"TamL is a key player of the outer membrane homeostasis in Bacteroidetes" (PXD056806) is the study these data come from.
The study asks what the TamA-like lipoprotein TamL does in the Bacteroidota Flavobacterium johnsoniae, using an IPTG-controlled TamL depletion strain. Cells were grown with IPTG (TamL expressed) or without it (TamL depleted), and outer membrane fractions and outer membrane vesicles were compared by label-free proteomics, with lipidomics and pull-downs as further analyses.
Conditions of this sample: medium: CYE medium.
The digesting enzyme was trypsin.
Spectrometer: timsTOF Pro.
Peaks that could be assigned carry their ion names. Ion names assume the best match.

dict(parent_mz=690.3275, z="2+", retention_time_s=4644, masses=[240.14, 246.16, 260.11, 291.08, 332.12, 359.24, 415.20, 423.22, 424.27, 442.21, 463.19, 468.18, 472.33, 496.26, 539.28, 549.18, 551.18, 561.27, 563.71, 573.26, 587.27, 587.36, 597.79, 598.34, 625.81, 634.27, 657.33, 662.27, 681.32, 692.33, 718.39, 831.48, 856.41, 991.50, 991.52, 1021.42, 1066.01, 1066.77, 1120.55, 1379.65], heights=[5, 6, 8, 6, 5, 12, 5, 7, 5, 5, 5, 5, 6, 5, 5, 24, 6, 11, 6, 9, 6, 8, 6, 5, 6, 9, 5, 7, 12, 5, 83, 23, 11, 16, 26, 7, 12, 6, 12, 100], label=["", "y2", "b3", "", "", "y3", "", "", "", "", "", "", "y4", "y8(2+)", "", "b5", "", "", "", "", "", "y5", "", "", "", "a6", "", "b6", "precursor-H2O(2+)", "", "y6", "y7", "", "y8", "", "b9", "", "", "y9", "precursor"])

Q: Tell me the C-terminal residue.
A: The residue is arginine (R).

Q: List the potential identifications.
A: MGAEC[Carbamidomethyl]IMDLLAR
Est. probability: 0.99
Other candidates: -

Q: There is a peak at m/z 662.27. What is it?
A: m/z 662.27 = b6; the first 6 residues (MGAECI), charge 1+.

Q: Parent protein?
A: DNA-directed RNA polymerase subunit beta' (rpoC, A5FIJ4), residues 197 to 208.

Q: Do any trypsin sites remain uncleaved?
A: Count: 0.